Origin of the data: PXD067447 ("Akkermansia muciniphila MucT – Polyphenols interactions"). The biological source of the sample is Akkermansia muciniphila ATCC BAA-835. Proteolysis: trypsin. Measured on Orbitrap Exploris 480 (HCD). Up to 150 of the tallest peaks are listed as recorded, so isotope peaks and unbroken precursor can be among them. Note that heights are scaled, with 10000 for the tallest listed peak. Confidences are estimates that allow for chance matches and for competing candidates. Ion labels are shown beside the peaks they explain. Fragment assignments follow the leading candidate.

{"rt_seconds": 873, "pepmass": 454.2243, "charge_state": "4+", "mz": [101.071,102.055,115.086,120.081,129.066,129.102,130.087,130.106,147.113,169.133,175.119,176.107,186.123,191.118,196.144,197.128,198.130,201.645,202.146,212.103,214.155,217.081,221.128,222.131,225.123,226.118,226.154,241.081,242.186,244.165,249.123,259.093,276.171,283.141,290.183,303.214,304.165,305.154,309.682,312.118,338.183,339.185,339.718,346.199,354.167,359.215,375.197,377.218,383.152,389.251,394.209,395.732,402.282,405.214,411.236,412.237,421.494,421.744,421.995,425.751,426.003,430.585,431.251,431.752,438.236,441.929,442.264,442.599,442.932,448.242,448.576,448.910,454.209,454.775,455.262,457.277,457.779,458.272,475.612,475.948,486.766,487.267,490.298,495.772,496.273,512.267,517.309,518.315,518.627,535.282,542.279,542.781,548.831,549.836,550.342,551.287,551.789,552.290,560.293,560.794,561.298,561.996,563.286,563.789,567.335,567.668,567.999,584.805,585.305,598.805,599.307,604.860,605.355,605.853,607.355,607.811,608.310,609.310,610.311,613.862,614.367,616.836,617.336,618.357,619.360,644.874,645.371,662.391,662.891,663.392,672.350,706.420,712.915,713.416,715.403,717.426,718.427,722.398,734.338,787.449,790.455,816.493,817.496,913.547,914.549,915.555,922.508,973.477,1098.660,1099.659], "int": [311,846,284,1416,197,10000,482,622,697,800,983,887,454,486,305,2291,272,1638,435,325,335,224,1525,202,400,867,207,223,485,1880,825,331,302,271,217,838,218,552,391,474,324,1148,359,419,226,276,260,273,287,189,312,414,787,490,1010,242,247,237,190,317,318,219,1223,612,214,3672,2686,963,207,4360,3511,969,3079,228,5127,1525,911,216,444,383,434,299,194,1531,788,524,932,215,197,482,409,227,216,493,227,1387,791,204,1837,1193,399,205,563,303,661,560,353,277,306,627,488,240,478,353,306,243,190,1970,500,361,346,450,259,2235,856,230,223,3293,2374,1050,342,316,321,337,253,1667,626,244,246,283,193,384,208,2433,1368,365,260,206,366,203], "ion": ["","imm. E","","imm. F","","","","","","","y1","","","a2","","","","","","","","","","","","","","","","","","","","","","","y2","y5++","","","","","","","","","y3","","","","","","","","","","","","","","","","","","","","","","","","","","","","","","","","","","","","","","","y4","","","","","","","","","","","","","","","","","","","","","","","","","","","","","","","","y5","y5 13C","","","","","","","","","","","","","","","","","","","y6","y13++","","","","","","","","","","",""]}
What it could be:
* AFKPSESSEELPHAER | highly likely
Mods: none
Monoisotopic mass: 1812.8642 Da
Error: +2.1 ppm
Backbone bonds with an ion: 7 of 15
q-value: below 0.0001
Species: Akkermansia muciniphila
Measured neutral mass: 1812.868 Da
Stretches of unproven order: A1-K3, P4-E10
Looks chimeric with: IKFTPQGKPVVTDVKR, 4+, precursor 454.02. Ions: b2 at 242.186; y2 at 303.214; y3 at 402.282; y4 at 517.309; y5 at 618.357; y6 at 717.426; y7 at 816.493; y8 at 913.547; y10 at 1098.660